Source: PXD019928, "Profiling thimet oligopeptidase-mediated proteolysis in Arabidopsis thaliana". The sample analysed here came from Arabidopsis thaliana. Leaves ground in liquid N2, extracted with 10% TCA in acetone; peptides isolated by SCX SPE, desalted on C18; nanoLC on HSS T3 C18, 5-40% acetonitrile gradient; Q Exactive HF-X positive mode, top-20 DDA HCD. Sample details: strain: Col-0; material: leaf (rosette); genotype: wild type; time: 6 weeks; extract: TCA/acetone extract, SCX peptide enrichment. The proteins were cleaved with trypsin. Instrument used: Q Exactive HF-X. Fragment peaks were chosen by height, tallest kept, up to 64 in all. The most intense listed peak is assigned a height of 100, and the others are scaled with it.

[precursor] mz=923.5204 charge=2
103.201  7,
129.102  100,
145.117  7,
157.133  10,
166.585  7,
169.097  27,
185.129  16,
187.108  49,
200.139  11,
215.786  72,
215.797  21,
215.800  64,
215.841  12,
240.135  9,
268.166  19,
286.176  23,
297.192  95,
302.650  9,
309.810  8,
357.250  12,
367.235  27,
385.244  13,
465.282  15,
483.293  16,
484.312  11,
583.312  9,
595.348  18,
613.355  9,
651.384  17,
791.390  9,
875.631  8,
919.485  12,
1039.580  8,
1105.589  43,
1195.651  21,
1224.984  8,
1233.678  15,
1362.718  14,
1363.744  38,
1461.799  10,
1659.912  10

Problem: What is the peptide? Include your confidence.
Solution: ALTVVEKPVEEPAPAKPA, 99%

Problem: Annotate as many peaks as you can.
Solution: y2 +PA = 187.108; y5 +PAK = 483.293; y7 +PA = 651.384; y11 = 1105.589; y12 +K = 1233.678; y13 +E = 1362.718; y14 +V = 1461.799; b2 +AL = 185.129; b3 +T = 286.176; b4 +V = 385.244; b5 +V = 484.312; b6 +E = 613.355; b11 = 1195.651; b13 +PA = 1363.744; b16 +PAK = 1659.912; y2-H2O = 169.097; y3-H2O = 297.192; b3-H2O = 268.166; b4-H2O = 367.235; b6-H2O = 595.348; a2 = 157.133; a4 = 357.250; int(AK) = 200.139; int(APA) = 240.135; int(PAPAK) = 465.282